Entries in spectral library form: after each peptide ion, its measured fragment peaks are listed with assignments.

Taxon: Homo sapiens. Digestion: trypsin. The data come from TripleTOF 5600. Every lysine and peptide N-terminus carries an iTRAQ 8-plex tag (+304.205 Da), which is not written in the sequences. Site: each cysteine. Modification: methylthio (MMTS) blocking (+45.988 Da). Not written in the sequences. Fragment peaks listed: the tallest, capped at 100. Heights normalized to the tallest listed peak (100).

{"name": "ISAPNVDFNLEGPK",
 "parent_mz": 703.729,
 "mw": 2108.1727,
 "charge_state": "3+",
 "masses": [136.0715,147.1102,184.1022,201.1834,203.1827,205.1934,219.1939,262.1194,305.2136,403.1555,418.3021,426.1875,451.3151,472.8191,477.3427,516.2388,548.3668,558.3698,575.3702,576.3653,587.3726,605.3867,734.4177,749.3991,784.4390,787.4487,788.4642,800.3562,886.5809,962.5400,962.5969,984.5160,989.6286,1001.5489,1148.6033,1148.6680,1328.6453,1405.8741,1561.7787],
 "heights": [45,27,36,36,27,27,55,27,45,27,63,27,45,18,18,18,72,54,18,100,18,81,37,36,18,56,7,18,27,9,9,18,18,36,18,9,9,12,10],
 "ann": ["","","","","","","","","","","b1","","y1","","a2","","y2","","","b3","","y3","y4","","","b5","","","","","","b7-NH3","","b7","b8","","","","b12"]}
Probability: 0.99

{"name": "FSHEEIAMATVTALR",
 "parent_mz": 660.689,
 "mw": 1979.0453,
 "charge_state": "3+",
 "masses": [102.0564,104.0541,110.0727,127.0881,139.0881,141.0980,143.1049,145.1014,147.1108,156.1136,157.1007,157.1345,158.0939,159.1022,173.0934,173.1295,175.0900,175.1205,179.0941,183.1135,185.1298,197.1044,197.1318,201.1244,201.1826,203.0869,203.1855,215.1394,219.1941,225.1007,231.0980,241.0837,249.0981,254.1496,259.0946,267.1112,271.1781,284.1630,286.1260,288.2050,302.1716,304.1341,304.2267,305.2109,315.6870,342.2157,354.1596,355.1999,357.1627,359.2436,372.1761,373.2118,375.1848,378.1404,402.7116,424.2878,426.2382,443.2679,451.2759,452.2794,460.2899,467.2357,509.3008,511.3163,515.2675,521.3006,538.3112,539.3102,559.3589,616.3853,648.3732,648.3783,658.3633,676.3668,676.3750,687.4221,713.4339,731.4435,777.4165,787.4053,805.4111,805.4155,818.4675,862.4811,889.5005,906.4610,915.5022,916.4473,933.5236,934.4313,934.4605,1001.5446,1019.5470,1046.6012,1047.5448,1118.5784,1118.5837,1175.6556,1304.6772,1980.0388],
 "heights": [5,3,81,4,4,7,5,10,7,4,3,5,7,3,7,7,9,27,5,3,5,7,4,6,6,9,4,3,4,7,4,6,4,6,9,5,12,5,6,5,3,4,3,8,4,6,8,8,6,8,4,4,4,5,4,9,4,6,3,45,21,6,5,15,4,43,5,65,20,3,9,25,20,21,36,3,6,54,12,3,8,55,3,49,5,19,3,5,67,4,100,5,16,21,29,29,4,12,4,4],
 "ann": ["immonium E","immonium M","immonium H","","","","","","","","","internal IA-CO","y1-NH3","","internal AT","internal TV-CO","internal AM-CO","y1","","internal TV-H2O","internal IA","internal SH-CO","","internal TV","","internal AM","","","","internal SH","internal EE-CO","internal EE-H2O","internal HE-H2O","","internal EE","internal HE","y2-NH3","internal TVT-H2O","","y2","internal TVT","internal MAT","","intact tag","","y3-NH3","","","","y3","internal EEI","internal ATVT","","","","a1","","y4-NH3","","b1","y4","","","a2","b6-H2O²⁺","b2-H2O","","b2","y5","","","a3","b3-H2O","","b3","","y7-H2O","y7","","b4-H2O","","b4","","y8","","a5","y9-H2O","b5-H2O","y9","","b5","","a6","y10","b6","b7","","y11","y12",""]}
Probability: 0.99

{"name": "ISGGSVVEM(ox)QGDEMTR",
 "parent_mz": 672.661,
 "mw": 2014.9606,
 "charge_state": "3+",
 "masses": [101.0729,102.0573,141.1005,143.1030,145.0611,145.1068,147.1063,149.1156,158.0895,159.1079,160.0885,161.1086,162.0986,163.1030,165.0699,167.0806,171.1503,175.1205,184.0734,195.0761,196.0692,201.1175,201.1805,203.1837,212.1078,213.0874,216.1373,219.1940,229.1199,230.1291,245.0810,259.0754,259.1470,271.1082,276.1033,276.1682,277.0838,277.1780,284.0937,301.1200,304.2280,305.2095,344.7066,380.2328,387.1394,390.1993,390.3035,405.1530,407.2057,409.6700,413.1369,417.2888,418.2946,451.3102,478.1534,487.3316,505.3131,518.2367,536.2544,544.3373,544.3408,562.3565,619.3668,634.2438,635.2609,637.2562,651.2783,652.2985,678.4011,688.3897,705.4052,706.4019,708.3065,775.4539,777.4714,787.4550,804.4511,805.4662,818.3473,819.3152,820.3396,834.4474,836.3574,837.3411,876.5465,902.3525,904.5399,919.3821,983.3943,1030.4333,1031.3837,1033.5782,1048.4283,1094.4290,1112.4060,1112.4604,1113.4381,1147.5150,1148.4608,1211.5072],
 "heights": [4,4,9,12,5,13,4,3,6,6,7,3,4,7,10,7,3,28,5,12,10,8,16,4,6,8,4,8,9,3,3,19,5,7,7,17,9,3,3,3,6,18,3,3,3,4,11,3,23,3,5,3,67,4,5,5,10,6,47,4,3,9,23,3,6,4,9,4,24,65,3,76,52,3,15,25,3,100,8,12,3,3,31,10,3,3,22,21,10,4,3,22,33,3,5,5,9,8,3,3],
 "ann": ["","","","","internal SG","","","","y1-NH3","","","","","","","","","y1","","","","","","","","","","","internal VE","","","internal EM(ox)-H2O","","","internal M(ox)Q","y2","internal EM(ox)","","","","","","","","","","a1","","y3","y7-H2O²⁺","","","b1","","","","","y4-H2O","y4","","b3-H2O","b3","b4","y5-NH3","","","y5","","","b5-H2O","","b5","y6","","","b6-H2O","","b6","y7-H2O","y7-NH3","","","y7","","a7","","b7","","y8","","","b8","","y9-H2O","","","","","","y10"]}
Probability: 0.99